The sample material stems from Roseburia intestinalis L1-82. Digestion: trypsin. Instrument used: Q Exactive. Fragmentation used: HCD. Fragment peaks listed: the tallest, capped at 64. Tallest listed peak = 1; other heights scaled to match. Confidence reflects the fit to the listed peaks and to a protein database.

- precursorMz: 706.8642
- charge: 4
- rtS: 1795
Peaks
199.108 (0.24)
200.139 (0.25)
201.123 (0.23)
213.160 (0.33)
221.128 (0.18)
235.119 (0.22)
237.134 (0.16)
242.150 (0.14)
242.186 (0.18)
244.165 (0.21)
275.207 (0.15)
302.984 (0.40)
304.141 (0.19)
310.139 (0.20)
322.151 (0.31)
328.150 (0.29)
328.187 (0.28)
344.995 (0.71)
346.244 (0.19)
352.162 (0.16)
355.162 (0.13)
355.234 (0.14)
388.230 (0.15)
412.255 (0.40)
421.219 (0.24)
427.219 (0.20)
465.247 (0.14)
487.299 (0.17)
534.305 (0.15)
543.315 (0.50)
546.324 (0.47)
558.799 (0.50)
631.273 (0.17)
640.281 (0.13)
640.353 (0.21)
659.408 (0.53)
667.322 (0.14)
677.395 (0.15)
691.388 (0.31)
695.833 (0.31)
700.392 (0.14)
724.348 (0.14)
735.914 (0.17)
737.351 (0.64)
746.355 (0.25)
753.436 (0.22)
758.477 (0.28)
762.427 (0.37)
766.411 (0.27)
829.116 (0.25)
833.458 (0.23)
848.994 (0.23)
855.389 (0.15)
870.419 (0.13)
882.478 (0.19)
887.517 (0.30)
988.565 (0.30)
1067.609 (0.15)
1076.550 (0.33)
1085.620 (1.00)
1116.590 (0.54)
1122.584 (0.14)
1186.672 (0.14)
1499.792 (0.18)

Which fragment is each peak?
| m/z | ion |
|---|---|
| 1085.620 | y10 |
| 737.351 | b14-H2O^2 |
| 659.408 | y6 |
| 543.315 | y10^2 |
| 546.324 | y5 |
| 213.160 | b2 |
| 695.833 | b13^2 |
| 988.565 | y9 |
| 887.517 | y8 |
| 328.150 | internal PTE |
| 328.187 | b3 |
| 758.477 | y7 |
| 746.355 | b14^2 |
| 310.139 | internal PTE-H2O |
| 427.219 | internal PTEV |
| 346.244 | y3 |
| 1067.609 | y10-H2O |
| 275.207 | y2 |
| 534.305 | y10-H2O^2 |
| 677.395 | b6 |
| 1186.672 | y11 |
| 465.247 | internal VDLH |
| 667.322 | b12^2 |
| 870.419 | b16^2 |

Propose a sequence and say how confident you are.
IVDLHVHSTESDGTFTPTEVIAEAKK
Assignment confidence: 0.99

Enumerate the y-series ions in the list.
y2, y3, y5, y6, y7, y8, y9, y10 and y11.

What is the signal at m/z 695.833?
m/z 695.833 is labelled b13^2, which refers to the first 13 residues (IVDLHVHSTESDG), charge 2+.

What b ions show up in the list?
b2, b3, b6, b12, b13, b14 and b16.

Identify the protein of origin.
5'-3' exoribonuclease (yciV, A0AAQ2UBK7), residues 5 to 30; the same sequence is also encoded elsewhere (other genes: 1).